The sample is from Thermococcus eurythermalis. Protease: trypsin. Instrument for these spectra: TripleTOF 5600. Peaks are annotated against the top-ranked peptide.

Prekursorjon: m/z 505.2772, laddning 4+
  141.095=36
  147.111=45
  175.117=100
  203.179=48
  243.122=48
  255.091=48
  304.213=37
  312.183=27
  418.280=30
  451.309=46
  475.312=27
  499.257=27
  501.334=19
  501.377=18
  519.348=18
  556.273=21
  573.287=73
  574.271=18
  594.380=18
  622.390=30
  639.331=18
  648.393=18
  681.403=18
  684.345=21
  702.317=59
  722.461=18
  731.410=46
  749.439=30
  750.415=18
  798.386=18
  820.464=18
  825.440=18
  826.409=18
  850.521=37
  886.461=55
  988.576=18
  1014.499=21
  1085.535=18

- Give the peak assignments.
  - 175.12: y1
- 312.18: y2
- 573.29: y4
- 702.32: y5
- 886.46: y7
- 1014.50: y8
- 1085.54: y9
- 418.28: b1
- 519.35: b2
- 648.39: b3
- 749.44: b4
- 820.46: b5
- 556.27: y4-NH3
- 684.35: y5-H2O
- 798.39: y6-NH3
- 499.26: y8-NH3++
- 501.33: b2-H2O
- 731.41: b4-H2O

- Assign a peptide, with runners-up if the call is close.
  (+304.21)-LTETALAQALENFHR
Chance of being right: 99%

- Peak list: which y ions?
  y1, y2, y4, y5, y7, y8 and y9.

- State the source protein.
  tRNA(Met) cytidine acetyltransferase TmcA (tmcA, A0A097QUZ5), residues 27 to 41.

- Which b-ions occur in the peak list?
  b1, b2, b3, b4 and b5.

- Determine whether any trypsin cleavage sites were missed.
  Missed cleavages: none.